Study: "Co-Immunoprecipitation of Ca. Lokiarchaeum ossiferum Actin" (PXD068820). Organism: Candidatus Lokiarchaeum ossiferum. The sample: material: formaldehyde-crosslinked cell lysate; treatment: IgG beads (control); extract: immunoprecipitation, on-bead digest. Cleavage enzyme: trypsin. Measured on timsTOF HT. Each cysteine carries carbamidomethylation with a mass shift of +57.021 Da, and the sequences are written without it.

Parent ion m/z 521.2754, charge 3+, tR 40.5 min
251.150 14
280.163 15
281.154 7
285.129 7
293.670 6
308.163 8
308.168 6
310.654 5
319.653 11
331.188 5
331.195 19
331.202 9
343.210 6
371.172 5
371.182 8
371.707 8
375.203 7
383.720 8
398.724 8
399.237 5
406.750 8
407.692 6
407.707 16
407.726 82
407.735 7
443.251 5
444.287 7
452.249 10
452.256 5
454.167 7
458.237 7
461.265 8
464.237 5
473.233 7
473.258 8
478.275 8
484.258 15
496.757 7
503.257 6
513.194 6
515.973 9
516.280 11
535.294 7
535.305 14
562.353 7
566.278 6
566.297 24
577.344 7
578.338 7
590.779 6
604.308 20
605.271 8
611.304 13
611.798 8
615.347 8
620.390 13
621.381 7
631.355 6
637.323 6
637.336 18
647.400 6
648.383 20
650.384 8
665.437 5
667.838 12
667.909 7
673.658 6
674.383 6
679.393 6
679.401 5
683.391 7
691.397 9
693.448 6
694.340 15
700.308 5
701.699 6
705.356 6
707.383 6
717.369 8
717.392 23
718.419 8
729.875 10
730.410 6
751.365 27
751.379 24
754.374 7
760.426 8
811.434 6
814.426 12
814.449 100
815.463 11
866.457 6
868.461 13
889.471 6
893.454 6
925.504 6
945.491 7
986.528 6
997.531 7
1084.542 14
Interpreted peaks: y4 = 452.249 | y5 +N = 566.297 | y6 +A = 637.336 | y7 +G = 694.340 | y8 +G = 751.379 | y11 +GLY = 1084.542 | y12++ +H = 611.304 | y13++ +I = 667.838 | b4 = 478.275 | b5 +G = 535.294 | b6 +L = 648.383 | b7 +Y = 811.434 | b8 +G = 868.461 | b9 +G = 925.504 | y6-NH3++ = 310.654 | b6-NH3 = 631.355 | a6 = 620.390
Candidates:
1. NLIHGLYGGANSFAK, 99%
Calculated mass: 1560.8049 Da; Error: -0.3 ppm; Protein match: Tubulin-like protein CetZ (NEF87_000709, A0ABY6HLN9); Protein's organism: Candidatus Lokiarchaeum; Order not fixed by the main ion series: N1-L2, S12-K15